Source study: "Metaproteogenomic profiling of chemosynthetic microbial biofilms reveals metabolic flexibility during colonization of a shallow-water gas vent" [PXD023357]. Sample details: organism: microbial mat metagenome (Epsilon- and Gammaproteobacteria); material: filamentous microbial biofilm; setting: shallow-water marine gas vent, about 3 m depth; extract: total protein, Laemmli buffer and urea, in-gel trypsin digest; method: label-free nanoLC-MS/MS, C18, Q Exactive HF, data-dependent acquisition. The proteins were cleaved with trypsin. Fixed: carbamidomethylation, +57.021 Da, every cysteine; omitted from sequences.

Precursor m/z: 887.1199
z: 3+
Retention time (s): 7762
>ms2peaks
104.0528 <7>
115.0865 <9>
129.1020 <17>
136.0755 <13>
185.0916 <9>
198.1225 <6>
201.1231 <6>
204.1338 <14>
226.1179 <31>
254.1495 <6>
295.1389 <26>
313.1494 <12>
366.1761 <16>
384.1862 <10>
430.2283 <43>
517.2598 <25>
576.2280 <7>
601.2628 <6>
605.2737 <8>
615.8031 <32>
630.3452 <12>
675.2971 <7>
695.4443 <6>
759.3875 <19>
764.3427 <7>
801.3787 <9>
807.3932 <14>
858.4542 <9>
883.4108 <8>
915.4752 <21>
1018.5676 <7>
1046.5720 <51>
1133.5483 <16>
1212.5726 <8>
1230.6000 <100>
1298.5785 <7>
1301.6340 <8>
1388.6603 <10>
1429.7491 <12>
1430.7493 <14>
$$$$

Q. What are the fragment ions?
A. 104.05 -> Imm-M, 129.10 -> y1-H2O, 136.08 -> Imm-Y, 185.09 -> int. PS, 198.12 -> int. PQ-CO, 201.12 -> int. TV, 204.13 -> y2, 226.12 -> int. PQ, 254.15 -> int. VGP, 295.14 -> int. PQS-H2O, 313.15 -> int. PQS, 384.19 -> int. PQSA, 430.23 -> y4, 517.26 -> y5, 601.26 -> int. PSMGVE, 615.80 -> y12++, 630.35 -> y6, 695.44 -> b7, 759.39 -> y7, 807.39 -> y16++, 858.45 -> y8, 915.48 -> y9, 1018.57 -> a10, 1046.57 -> b10, 1133.55 -> y11, 1230.60 -> y12, 1301.63 -> y13, 1388.66 -> y14, 1429.75 -> b14, 1430.75 -> b14 iso1

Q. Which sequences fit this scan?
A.
#1 KITVGPVGYMPQSAPSMGVELSPEGK (99%)

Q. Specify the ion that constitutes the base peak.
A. Assignment for m/z 1230.6000: y12, i.e. the last 12 residues (PSMGVELSPEGK), charge 1+.

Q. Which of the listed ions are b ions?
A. b7, b10 and b14.

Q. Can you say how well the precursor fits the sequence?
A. The deviation from the calculated m/z of 887.1205 is -0.7 ppm.